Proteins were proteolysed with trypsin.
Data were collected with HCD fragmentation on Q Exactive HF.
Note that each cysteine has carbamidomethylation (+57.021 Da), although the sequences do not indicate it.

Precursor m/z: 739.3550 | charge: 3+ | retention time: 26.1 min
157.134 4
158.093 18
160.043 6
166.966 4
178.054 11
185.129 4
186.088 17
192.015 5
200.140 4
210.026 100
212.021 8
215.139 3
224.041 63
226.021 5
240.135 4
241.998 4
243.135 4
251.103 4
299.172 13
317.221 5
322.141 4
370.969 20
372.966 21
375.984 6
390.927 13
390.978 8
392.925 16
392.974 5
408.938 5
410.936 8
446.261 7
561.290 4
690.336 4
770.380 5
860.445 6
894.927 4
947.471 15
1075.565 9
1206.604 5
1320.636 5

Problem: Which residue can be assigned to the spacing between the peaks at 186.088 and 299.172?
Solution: The gap equals 113.084 and corresponds to leucine or isoleucine (L/I), which has a residue mass of 113.084.

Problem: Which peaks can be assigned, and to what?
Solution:
a2	158.093
b2	186.088
y9	947.471
b3	299.172
y10	1075.565
y4	446.261
y8	860.445
y12	1320.636
y11	1206.604
y3	317.221
int(SYA)	322.141
y16++	894.927
y6	690.336
y5	561.290

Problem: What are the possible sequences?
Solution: NALESYAFNMKSAVEDEGLK [confident]

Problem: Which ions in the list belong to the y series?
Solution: y3, y4, y5, y6, y8, y9, y10, y11, y12 and y16.

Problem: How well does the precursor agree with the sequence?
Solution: The calculated m/z equals 739.3562; accordingly, the error equals -1.6 ppm.